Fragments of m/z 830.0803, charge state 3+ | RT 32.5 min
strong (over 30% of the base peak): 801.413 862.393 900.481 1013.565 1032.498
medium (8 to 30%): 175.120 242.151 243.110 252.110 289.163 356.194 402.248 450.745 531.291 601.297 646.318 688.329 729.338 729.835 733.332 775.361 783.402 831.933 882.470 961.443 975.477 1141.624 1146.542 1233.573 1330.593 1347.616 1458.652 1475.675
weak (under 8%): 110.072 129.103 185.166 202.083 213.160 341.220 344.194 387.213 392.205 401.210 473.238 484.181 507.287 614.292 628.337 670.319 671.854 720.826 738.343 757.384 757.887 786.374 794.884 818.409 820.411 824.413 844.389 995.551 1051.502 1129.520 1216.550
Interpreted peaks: 175.120 [y(1)], 185.166 [internal-IV-CO], 202.083 [internal-NS], 213.160 [internal-IV], 242.151 [internal-IQ], 243.110 [internal-QN], 289.163 [y(2)], 341.220 [internal-VIQ], 344.194 [b(4)], 356.194 [internal-IQN], 392.205 [b(8)-H2O 2+], 401.210 [b(8) 2+], 402.248 [y(3)], 450.745 [b(9) 2+], 473.238 [b(5)], 507.287 [b(10) 2+], 531.291 [y(4)], 601.297 [b(6)], 628.337 [b(12) 2+], 646.318 [y(5)], 670.319 [b(7)-H2O], 671.854 [b(13) 2+], 688.329 [b(7)], 729.338 [y(13)-H2O 2+], 729.835 [y(13)-NH3 2+], 738.343 [y(13) 2+], 757.384 [b(15) 2+], 757.887 [b(15) 2+ M+1], 775.361 [y(6)], 783.402 [b(8)-H2O], 786.374 [y(14)-NH3 2+], 794.884 [y(14) 2+], 801.413 [b(8)], 824.413 [precursor-NH3 3+], 844.389 [y(7)-H2O], 862.393 [y(7)], 882.470 [b(9)-H2O], 900.481 [b(9)], 975.477 [y(8)], 995.551 [b(10)-H2O], 1013.565 [b(10)], 1032.498 [y(9)], 1129.520 [y(10)-NH3], 1141.624 [b(11)], 1146.542 [y(10)], 1216.550 [y(11)-NH3], 1233.573 [y(11)], 1330.593 [y(12)-NH3], 1347.616 [y(12)], 1458.652 [y(13)-NH3], 1475.675 [y(13)]
Ranking:
1. ASGKEQSIVIQNSNGLSEDEINR | secure
Monoisotopic mass: 2487.2201 Da; Matched intensity: 89%; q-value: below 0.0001; Observed mass: 2487.219 Da; Residues whose order the peaks leave open: A1-K4

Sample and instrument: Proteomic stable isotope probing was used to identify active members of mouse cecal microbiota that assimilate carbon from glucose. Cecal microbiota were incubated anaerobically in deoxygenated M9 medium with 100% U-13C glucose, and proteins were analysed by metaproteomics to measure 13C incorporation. Sample conditions: organism: mouse cecal microbiota; treatment: 100% U-13C glucose labelling; medium: deoxygenated M9 medium with 0.3 g/L sodium thioglycolate; setting: anaerobic incubation. Protease used: trypsin. Note that the data were acquired on Orbitrap Fusion Lumos with HCD fragmentation.